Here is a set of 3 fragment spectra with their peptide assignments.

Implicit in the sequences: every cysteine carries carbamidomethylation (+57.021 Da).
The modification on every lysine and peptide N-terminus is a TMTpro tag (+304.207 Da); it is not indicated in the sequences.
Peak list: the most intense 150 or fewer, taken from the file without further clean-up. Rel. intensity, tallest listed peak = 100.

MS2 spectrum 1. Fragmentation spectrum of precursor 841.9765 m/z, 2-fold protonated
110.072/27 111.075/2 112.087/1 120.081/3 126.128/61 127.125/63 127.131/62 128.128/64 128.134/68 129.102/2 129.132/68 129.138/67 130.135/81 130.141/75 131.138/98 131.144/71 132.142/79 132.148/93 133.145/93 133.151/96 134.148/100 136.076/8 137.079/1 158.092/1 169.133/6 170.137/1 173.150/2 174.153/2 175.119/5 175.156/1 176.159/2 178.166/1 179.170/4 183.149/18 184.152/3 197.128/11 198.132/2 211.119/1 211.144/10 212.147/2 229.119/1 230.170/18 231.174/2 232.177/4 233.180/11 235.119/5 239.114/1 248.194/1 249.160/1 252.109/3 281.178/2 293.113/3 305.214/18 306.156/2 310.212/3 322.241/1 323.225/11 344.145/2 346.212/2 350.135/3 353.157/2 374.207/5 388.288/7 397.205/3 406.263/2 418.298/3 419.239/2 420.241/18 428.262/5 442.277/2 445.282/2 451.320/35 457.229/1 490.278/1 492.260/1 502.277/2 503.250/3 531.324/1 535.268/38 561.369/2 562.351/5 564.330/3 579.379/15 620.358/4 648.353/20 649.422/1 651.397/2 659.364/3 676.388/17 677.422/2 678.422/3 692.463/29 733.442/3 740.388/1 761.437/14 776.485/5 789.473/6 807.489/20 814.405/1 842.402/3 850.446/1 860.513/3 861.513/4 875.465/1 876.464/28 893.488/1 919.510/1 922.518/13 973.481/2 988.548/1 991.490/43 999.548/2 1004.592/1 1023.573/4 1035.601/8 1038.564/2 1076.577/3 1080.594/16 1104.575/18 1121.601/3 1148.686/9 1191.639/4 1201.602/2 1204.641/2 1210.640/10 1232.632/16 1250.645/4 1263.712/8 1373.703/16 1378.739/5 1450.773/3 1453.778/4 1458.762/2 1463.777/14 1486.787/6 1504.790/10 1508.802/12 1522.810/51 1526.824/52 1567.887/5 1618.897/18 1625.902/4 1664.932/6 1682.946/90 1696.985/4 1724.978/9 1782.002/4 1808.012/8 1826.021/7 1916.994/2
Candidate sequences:
* DN(deam)LLDDLQK (very high)
Molecular formula: C61[13C]14H125N13[15N]4O25
Monoisotopic mass: 1681.9384 Da
Cleavages seen: 8 of 8
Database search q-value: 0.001
Assignments: 126.128 = reporter, 127.125 = reporter, 127.131 = reporter, 128.128 = reporter, 128.134 = reporter, 129.132 = reporter, 129.138 = reporter, 130.135 = reporter, 130.141 = reporter, 131.138 = reporter, 131.144 = reporter, 132.142 = reporter, 132.148 = reporter, 133.145 = reporter, 133.151 = reporter, 134.148 = reporter, 305.214 = whole tag, 344.145 = int LDD, 420.241 = b1+, 451.320 = y1+, 457.229 = int N(deam)LLD, 535.268 = b2+, 561.369 = y2-H2O+, 562.351 = y2-NH3+, 579.379 = y2+, 620.358 = a3+, 648.353 = b3+, 692.463 = y3+, 733.442 = a4+, 761.437 = b4+, 789.473 = y4-H2O+, 807.489 = y4+, 876.464 = b5+, 922.518 = y5+, 973.481 = b6-H2O+, 991.490 = b6+, 1035.601 = y6+, 1076.577 = a7+, 1104.575 = b7+, 1148.686 = y7+, 1204.641 = a8+, 1232.632 = b8+, 1263.712 = y8+, 1682.946 = precursor+

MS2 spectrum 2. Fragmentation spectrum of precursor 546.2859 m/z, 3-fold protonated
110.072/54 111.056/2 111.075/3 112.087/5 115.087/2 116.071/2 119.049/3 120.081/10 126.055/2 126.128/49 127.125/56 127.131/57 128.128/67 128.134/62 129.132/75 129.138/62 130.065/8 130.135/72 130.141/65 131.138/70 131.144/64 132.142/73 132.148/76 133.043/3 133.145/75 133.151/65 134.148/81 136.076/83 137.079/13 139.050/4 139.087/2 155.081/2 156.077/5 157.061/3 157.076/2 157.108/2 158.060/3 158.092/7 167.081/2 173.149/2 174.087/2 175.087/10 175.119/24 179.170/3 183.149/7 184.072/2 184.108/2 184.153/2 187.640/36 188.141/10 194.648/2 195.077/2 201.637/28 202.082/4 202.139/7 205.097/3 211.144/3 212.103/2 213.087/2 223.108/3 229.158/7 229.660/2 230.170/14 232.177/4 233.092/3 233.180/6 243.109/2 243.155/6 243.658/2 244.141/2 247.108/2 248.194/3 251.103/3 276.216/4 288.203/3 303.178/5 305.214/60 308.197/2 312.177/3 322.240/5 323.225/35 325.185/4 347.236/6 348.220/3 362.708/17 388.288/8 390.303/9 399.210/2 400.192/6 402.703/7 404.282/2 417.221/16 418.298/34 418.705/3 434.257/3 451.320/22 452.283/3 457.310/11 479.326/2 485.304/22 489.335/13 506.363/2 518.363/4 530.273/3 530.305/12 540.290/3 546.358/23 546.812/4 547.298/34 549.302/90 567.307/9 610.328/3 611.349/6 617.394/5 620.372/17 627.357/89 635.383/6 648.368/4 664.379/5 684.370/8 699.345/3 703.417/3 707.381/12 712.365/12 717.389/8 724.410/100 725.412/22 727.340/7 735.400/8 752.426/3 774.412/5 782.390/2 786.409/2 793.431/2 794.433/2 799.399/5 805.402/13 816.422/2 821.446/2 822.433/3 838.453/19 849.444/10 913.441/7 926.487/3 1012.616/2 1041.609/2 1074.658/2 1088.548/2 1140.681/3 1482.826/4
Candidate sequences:
* PM(ox)YSNPPINGAR (high)
* P(ox)MYSNPPINGAR (very low)
The fragments leave the site open.
Molecular formula: C65[13C]7H114N18[15N]2O21S
Monoisotopic mass: 1635.8364 Da
Cleavages seen: 9 of 11
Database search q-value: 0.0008
Assignments under the best match: 112.087 = R-NH3 immonium, 126.128 = reporter, 127.125 = reporter, 127.131 = reporter, 128.128 = reporter, 128.134 = reporter, 129.132 = reporter, 129.138 = reporter, 130.135 = reporter, 130.141 = reporter, 131.138 = reporter, 131.144 = reporter, 132.142 = reporter, 132.148 = reporter, 133.145 = reporter, 133.151 = reporter, 134.148 = reporter, 136.076 = Y immonium, 137.079 = Y immonium iso1, 157.108 = y1-H2O+, 158.092 = y1-NH3+, 174.087 = int SN-CO, 175.119 = y1+, 183.149 = int PI-CO, 184.072 = int SN-H2O, 184.108 = int NP-CO, 184.153 = int PI-CO iso1, 202.082 = int SN, 211.144 = int PI, 212.103 = int NP, 223.108 = int YS-CO, 233.092 = int YS-H2O, 243.109 = int NGA, 251.103 = int YS, 303.178 = y3+, 305.214 = whole tag, 308.197 = int PPI, 325.185 = int PIN, 362.708 = y7++, 399.210 = y4-H2O+, 400.192 = y4-NH3+, 417.221 = y4+, 485.304 = b2-CH4SO+, 530.305 = y5+, 549.302 = b2+, 610.328 = y6-NH3+, 627.357 = y6+, 648.368 = b3-CH4SO+, 684.370 = a3+, 707.381 = y7-NH3+, 712.365 = b3+, 724.410 = y7+, 725.412 = y7+ iso1, 735.400 = b4-CH4SO+, 799.399 = b4+, 838.453 = y8+, 849.444 = b5-CH4SO+, 913.441 = b5+, 1088.548 = y10+

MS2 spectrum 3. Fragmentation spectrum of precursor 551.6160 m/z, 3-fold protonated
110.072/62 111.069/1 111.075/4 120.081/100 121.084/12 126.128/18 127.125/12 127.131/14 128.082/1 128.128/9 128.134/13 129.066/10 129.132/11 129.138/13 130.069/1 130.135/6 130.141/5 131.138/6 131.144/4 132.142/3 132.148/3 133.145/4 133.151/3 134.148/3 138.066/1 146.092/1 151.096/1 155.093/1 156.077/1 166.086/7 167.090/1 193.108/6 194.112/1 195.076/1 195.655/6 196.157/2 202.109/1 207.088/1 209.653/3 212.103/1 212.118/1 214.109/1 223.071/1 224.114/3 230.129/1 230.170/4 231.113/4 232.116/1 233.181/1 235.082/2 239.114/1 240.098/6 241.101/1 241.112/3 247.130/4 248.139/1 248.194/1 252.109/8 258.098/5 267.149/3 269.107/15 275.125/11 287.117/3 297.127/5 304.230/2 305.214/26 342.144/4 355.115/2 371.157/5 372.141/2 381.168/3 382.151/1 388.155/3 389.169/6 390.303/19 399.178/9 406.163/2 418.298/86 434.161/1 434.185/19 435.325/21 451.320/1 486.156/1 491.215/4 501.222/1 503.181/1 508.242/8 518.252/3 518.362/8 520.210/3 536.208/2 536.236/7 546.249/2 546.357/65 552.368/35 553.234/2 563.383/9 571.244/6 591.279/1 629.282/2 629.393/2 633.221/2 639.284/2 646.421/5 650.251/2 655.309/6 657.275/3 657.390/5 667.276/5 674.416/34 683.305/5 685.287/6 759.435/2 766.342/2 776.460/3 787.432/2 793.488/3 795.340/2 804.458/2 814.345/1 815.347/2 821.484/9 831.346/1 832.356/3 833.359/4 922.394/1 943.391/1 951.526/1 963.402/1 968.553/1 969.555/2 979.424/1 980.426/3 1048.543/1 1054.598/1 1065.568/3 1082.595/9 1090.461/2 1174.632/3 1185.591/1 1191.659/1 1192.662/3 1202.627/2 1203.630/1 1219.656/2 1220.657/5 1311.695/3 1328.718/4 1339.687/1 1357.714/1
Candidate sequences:
* LQQFFNHHMF (very high)
Molecular formula: C72[13C]7H110N18[15N]2O17S
Monoisotopic mass: 1651.8254 Da
Cleavages seen: 9 of 9
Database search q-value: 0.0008
Assignments: 110.072 = H immonium, 111.075 = H immonium iso1, 120.081 = F immonium, 121.084 = F immonium iso1, 126.128 = reporter, 127.125 = reporter, 127.131 = reporter, 128.128 = reporter, 128.134 = reporter, 129.132 = reporter, 129.138 = reporter, 130.135 = reporter, 130.141 = reporter, 131.138 = reporter, 131.144 = reporter, 132.142 = reporter, 132.148 = reporter, 133.145 = reporter, 133.151 = reporter, 134.148 = reporter, 166.086 = y1+, 167.090 = y1+ iso1, 224.114 = int NH-CO, 241.112 = int HM-CO, 247.130 = int HH-CO, 252.109 = int NH, 269.107 = int HM, 275.125 = int HH, 297.127 = y2+, 305.214 = whole tag, 389.169 = int NHH, 390.303 = a1+, 399.178 = int FNH, 406.163 = int HHM, 418.298 = b1+, 434.185 = y3+, 518.362 = a2+, 520.210 = int NHHM, 536.236 = int FNHH, 546.249 = int FFNH, 546.357 = b2+, 553.234 = y4-H2O+, 571.244 = y4+, 646.421 = a3+, 657.390 = b3-NH3+, 674.416 = b3+, 685.287 = y5+, 793.488 = a4+, 804.458 = b4-NH3+, 821.484 = b4+, 832.356 = y6+, 951.526 = b5-NH3+, 968.553 = b5+, 979.424 = y7+, 1054.598 = a6+, 1065.568 = b6-NH3+, 1082.595 = b6+, 1090.461 = y8-NH3+, 1191.659 = a7+, 1202.627 = b7-NH3+, 1203.630 = b7-NH3+ iso1, 1219.656 = b7+, 1339.687 = b8-NH3+

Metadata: The specimen is from Python bivittatus. Protease used: trypsin. Instrument for these spectra: Q Exactive HF-X. Fragment m/z values are singly charged equivalents where a charge could be assigned, and as recorded otherwise.